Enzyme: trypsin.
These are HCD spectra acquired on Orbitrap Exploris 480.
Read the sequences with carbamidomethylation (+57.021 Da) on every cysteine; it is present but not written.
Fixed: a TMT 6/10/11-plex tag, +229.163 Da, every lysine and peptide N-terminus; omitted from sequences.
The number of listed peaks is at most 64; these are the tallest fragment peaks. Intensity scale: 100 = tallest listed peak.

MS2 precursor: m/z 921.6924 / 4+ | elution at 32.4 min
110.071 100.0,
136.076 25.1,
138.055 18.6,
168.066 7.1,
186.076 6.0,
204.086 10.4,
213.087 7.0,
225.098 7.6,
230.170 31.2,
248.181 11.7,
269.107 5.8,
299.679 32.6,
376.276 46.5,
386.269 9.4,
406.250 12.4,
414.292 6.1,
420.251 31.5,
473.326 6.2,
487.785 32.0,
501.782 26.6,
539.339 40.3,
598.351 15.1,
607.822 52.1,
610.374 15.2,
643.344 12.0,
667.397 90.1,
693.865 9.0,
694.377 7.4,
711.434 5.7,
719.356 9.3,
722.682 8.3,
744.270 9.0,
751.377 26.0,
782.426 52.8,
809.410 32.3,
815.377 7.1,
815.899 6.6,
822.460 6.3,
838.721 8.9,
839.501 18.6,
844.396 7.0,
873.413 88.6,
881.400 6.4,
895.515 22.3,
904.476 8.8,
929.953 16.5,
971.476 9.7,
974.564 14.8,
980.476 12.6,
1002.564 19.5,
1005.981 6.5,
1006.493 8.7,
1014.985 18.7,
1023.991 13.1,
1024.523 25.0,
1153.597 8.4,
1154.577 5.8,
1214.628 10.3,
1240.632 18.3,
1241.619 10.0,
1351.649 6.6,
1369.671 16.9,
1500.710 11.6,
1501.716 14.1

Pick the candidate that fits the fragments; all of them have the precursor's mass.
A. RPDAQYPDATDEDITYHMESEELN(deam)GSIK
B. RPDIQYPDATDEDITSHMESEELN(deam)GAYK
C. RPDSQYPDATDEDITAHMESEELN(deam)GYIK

B fits best.

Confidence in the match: firm, 99%
Peak assignments:
110.071: Imm-H
136.076: Imm-Y
213.087: int PD
225.098: int SH
230.170: intact tag
269.107: int HM
299.679: b3++
376.276: y1
386.269: b1
420.251: b5++
501.782: b6++
539.339: y2
598.351: b3
607.822: b8++
610.374: y3
643.344: b9++
667.397: y4
693.865: b10++
711.434: b4
751.377: b11++
782.426: y5
815.377: b19+++
815.899: b12++
822.460: b5-NH3
839.501: b5
844.396: b20+++
873.413: b13++
895.515: y6
929.953: b14++
971.476: b15-H2O++
974.564: a6
980.476: b15++
1002.564: b6
1014.985: b16-H2O++
1023.991: b16++
1153.597: y8
1214.628: b8
1240.632: y9
1351.649: y10-H2O
1369.671: y10
1500.710: y11
1501.716: y11 isotope